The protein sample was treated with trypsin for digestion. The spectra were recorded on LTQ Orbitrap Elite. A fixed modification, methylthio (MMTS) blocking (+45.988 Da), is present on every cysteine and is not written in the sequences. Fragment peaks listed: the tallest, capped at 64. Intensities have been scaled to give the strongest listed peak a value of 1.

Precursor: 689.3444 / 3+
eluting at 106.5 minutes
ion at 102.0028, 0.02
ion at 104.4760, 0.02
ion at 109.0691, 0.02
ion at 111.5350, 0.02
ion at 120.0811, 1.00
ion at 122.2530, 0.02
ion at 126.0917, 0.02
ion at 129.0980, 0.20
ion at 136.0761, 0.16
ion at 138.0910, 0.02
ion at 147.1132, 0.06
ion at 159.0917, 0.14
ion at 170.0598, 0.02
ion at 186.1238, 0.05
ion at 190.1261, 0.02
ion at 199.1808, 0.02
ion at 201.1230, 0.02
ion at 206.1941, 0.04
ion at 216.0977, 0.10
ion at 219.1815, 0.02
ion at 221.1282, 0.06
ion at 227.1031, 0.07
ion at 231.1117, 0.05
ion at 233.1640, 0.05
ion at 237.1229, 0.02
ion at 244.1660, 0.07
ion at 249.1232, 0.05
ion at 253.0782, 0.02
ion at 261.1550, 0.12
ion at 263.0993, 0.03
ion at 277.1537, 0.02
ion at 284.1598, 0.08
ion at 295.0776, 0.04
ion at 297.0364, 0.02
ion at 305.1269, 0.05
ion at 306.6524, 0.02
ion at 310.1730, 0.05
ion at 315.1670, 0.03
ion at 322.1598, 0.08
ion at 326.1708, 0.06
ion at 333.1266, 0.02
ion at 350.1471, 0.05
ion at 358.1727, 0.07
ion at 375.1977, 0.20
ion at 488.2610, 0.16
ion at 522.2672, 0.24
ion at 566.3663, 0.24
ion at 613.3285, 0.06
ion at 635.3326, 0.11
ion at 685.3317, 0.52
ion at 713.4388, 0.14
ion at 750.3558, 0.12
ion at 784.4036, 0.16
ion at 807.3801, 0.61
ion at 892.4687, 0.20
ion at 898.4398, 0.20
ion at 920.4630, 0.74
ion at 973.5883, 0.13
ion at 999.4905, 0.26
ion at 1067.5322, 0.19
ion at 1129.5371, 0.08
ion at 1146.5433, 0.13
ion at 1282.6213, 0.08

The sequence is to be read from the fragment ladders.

Precursor m/z = 689.3444, charge = 3+, neutral mass = 2065.011 Da.

y series from the C-terminal end, starting value H2O + H+ (19.018):
y1 147.1132: +128.0954 = K
y2 261.1550: +114.0418 = N
y3 375.1977: +114.0427 = N
y4 522.2672: +147.0695 = F
y5 685.3317: +163.0645 = Y
y6 784.4036: +99.0719 = V
y7 898.4398: +114.0362 = N
y8 999.4905: +101.0507 = T
Spacing between the final y ion and MH+: 1066.53 = an unresolved gap

Beginning at a proton (1.007), read the b ions from the N-terminus:
b 488.2610: +487.2537 = an unresolved gap
b 635.3326: +147.0716 = F
b 750.3558: +115.0232 = a gap consistent with D
b 807.3801: +57.0243 = G
b 920.4630: +113.0829 = L/I
b 1067.5322: +147.0692 = F
b 1282.6213: +215.0891 = a gap, perhaps N + T, or Q + S

That gives <487.2537>F<115.0232>GLFTNVYFNNK; these steps do not settle the rest. I and L are not distinguished.

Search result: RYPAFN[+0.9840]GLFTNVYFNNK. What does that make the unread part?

- RYPA: calculated 487.254, observed 487.2537
- N[+0.9840]: calculated 115.027, observed 115.0232
Peptide mass: 2065.006 Da (calculated).

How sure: almost certain
Marked peaks: 120.0811 is immonium F, 920.4630 is b8, 807.3801 is b7, 685.3317 is y5, 999.4905 is y8, 522.2672 is y4, 898.4398 is y7, 375.1977 is y3, 892.4687 is a8, 1067.5322 is b9, 488.2610 is b4, 136.0761 is immonium Y, 784.4036 is y6, 261.1550 is y2, 750.3558 is b6, 635.3326 is b5, 216.0977 is int. TN, 1282.6213 is b11, 1129.5371 is y9-NH3, 358.1727 is y3-NH3, 221.1282 is int. FT-CO, 147.1132 is y1, 249.1232 is int. FT, 231.1117 is int. FT-H2O, 315.1670 is int. TNV